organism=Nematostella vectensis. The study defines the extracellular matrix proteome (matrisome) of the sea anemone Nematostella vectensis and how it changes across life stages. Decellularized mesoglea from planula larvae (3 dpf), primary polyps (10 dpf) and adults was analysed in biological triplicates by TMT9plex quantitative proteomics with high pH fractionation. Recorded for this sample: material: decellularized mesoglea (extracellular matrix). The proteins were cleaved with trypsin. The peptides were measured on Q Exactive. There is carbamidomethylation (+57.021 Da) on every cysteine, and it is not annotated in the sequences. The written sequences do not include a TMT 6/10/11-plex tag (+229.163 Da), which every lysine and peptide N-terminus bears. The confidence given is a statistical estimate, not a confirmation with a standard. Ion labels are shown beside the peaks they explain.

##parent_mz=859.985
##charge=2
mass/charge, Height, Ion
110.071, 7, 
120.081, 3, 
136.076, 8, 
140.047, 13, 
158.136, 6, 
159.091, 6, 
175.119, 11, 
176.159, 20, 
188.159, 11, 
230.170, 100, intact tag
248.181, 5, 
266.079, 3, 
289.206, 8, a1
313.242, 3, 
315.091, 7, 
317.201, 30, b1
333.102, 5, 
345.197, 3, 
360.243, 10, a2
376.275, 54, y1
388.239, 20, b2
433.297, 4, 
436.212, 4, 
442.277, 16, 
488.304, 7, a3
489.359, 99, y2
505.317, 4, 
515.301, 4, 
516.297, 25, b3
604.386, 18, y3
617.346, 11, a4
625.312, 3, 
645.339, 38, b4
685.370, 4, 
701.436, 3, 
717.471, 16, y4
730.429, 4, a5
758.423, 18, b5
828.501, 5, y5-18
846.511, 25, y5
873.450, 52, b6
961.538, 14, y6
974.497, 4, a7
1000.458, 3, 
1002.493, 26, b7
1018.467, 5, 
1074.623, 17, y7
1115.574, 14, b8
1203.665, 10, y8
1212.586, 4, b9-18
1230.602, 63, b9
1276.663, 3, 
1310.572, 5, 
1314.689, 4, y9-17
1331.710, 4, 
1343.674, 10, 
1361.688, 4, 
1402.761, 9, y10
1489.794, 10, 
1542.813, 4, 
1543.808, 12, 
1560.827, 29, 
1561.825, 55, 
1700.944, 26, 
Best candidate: SAQELDELDLK (99%)
Mods: only the fixed ones
Molecular formula: C69[13C]8H129N15[15N]2O26
Calculated monoisotopic mass: 1717.9504 Da
Explained intensity: 69%
Bond coverage: 10 of 10
Stretches of unproven order: none